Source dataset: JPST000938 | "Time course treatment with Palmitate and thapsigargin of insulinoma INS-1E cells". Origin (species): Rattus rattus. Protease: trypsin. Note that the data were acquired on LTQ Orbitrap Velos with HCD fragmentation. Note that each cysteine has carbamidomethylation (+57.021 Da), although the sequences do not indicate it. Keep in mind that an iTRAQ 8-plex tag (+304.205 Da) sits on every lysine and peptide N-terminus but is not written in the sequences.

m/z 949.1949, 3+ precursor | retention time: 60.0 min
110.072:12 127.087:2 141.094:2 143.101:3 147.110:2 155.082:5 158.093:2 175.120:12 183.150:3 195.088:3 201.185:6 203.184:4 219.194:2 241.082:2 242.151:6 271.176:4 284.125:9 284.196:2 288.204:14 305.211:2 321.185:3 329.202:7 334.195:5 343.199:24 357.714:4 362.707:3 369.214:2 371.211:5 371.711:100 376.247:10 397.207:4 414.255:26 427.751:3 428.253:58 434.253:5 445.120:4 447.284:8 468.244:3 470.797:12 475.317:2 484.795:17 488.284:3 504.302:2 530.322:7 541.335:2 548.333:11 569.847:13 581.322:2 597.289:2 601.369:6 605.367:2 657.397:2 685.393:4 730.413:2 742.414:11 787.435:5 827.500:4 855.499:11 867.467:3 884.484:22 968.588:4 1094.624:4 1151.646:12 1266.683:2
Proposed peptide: AATHGLILGALQEDGPLPGELAELR
ID confidence: almost certain
PTMs: only the fixed ones | Molecular formula: C119[13C]7H209N34[15N]O39 | Explained intensity: 81% | Bonds covered: 20 of 24 | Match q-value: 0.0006 | Measured neutral mass: 2844.563 Da | Stretches of unproven order: L11-E13, P16-L17, A22-E23
Labelled peaks:
b5^2+: 371.71
b6^2+: 428.25
b4^2+: 343.20
y8: 884.48
b7^2+: 484.80
y2: 288.20
b9^2+: 569.85
y11: 1151.65
y1: 175.12
immonium H: 110.07
b6: 855.50
b5: 742.41
b3: 548.33
b1: 376.25
internal PGE: 284.13
b2: 447.28
b3-H2O: 530.32
internal LQ: 242.15
y5: 601.37
b4-H2O^2+: 334.20
y7: 787.44
internal GP: 155.08
y10: 1094.62
internal LPGE: 397.21
b4: 685.39
a6: 827.50
b7: 968.59
y2-NH3: 271.18
y4: 488.28
internal PGELA: 468.24
internal HG: 195.09
y8-NH3: 867.47
b5-H2O^2+: 362.71
b8^2+: 541.34
a4: 657.40
b10^2+: 605.37
y1-NH3: 158.09
intact tag: 305.21
y6: 730.41
internal GLI: 284.20
y12: 1266.68
internal PGELAE: 597.29
internal GP-CO: 127.09